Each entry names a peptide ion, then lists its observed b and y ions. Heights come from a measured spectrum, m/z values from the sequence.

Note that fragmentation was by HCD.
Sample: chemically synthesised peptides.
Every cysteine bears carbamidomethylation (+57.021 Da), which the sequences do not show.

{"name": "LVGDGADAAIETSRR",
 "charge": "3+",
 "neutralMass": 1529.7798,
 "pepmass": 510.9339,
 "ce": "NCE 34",
 "mz": [175.119, 213.160, 416.735, 452.254, 509.767, 519.300, 545.286, 573.797, 631.310, 648.342, 659.821, 709.355, 761.426],
 "ab": [60, 100, 20, 310, 30, 30, 20, 430, 100, 20, 1000, 170, 10],
 "annotation": ["y1", "b2", "y7²⁺", "y8²⁺", "y9²⁺", "y4", "y10²⁺", "y11²⁺", "y12²⁺", "y5", "y13²⁺", "y14²⁺", "y6"]}

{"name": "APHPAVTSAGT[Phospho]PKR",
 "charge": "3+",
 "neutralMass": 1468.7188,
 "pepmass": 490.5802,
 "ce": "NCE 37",
 "mz": [169.097, 175.119, 200.637, 303.214, 306.156, 398.689, 400.267, 403.209, 449.213, 474.246, 498.747, 573.314, 582.792, 638.302, 709.339, 761.394, 796.371, 897.419],
 "ab": [1000, 690, 340, 180, 630, 60, 740, 70, 80, 160, 40, 110, 70, 70, 100, 60, 130, 120],
 "annotation": ["b2", "y1", "y3²⁺", "y2", "b3", "y7²⁺", "y3", "b4", "y8²⁺", "b5", "y9²⁺", "b6", "y11²⁺", "y5", "y6", "b8", "y7", "y8"]}

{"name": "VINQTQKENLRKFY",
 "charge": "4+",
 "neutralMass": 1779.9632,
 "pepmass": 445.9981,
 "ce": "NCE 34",
 "mz": [182.081, 213.160, 327.203, 329.150, 363.719, 420.740, 442.249, 442.910, 457.245, 471.256, 485.261, 485.597, 523.611, 549.309, 556.309, 561.306, 613.346, 662.870, 663.862, 726.430, 727.891, 784.913, 840.473, 969.515, 1097.610, 1225.669, 1326.716],
 "ab": [430, 170, 20, 160, 20, 110, 20, 70, 110, 20, 150, 40, 210, 350, 40, 110, 320, 20, 1000, 110, 250, 640, 260, 370, 240, 70, 50],
 "annotation": ["y1", "b2", "b3", "y2", "y5²⁺", "y6²⁺", "b11³⁺", "y10³⁺", "y3", "b8²⁺", "y7²⁺", "y11³⁺", "y12³⁺", "y8²⁺", "b5", "y13³⁺", "y4", "b11²⁺", "y10²⁺", "y5", "y11²⁺", "y12²⁺", "y6", "y7", "y8", "y9", "y10"]}

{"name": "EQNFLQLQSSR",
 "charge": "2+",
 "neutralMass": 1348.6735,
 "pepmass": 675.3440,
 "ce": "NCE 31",
 "mz": [175.119, 258.108, 262.151, 349.183, 372.151, 416.238, 477.242, 519.220, 590.326, 632.304, 718.384, 760.362, 831.468, 978.537, 1092.580],
 "ab": [80, 250, 80, 370, 130, 20, 430, 90, 630, 40, 1000, 30, 990, 310, 590],
 "annotation": ["y1", "b2", "y2", "y3", "b3", "y7²⁺", "y4", "b4", "y5", "b5", "y6", "b6", "y7", "y8", "y9"]}

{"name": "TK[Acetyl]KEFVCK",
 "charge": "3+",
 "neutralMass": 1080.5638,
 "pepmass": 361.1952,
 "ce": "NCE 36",
 "mz": [147.113, 272.160, 307.143, 400.255, 405.713, 406.212, 490.765, 529.298, 553.280, 682.323, 810.418],
 "ab": [250, 130, 1000, 40, 20, 220, 20, 70, 70, 60, 30],
 "annotation": ["y1", "b2", "y2", "b3", "y6²⁺", "y3", "y7²⁺", "b4", "y4", "y5", "y6"]}

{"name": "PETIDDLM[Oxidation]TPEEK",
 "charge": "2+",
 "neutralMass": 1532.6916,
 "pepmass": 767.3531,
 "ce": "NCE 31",
 "mz": [147.113, 227.103, 276.155, 328.150, 405.198, 441.234, 502.251, 556.261, 603.298, 603.782, 671.288, 750.334, 784.372, 863.418, 978.445, 1032.455, 1093.472, 1206.556, 1307.604, 1436.646],
 "ab": [200, 1000, 200, 720, 40, 90, 830, 170, 290, 20, 110, 150, 30, 190, 230, 30, 500, 200, 370, 90],
 "annotation": ["y1", "b2", "y2", "b3", "y3", "b4", "y4", "b5", "y5", "y10²⁺", "b6", "y6", "b7", "y7", "y8", "b9", "y9", "y10", "y11", "y12"]}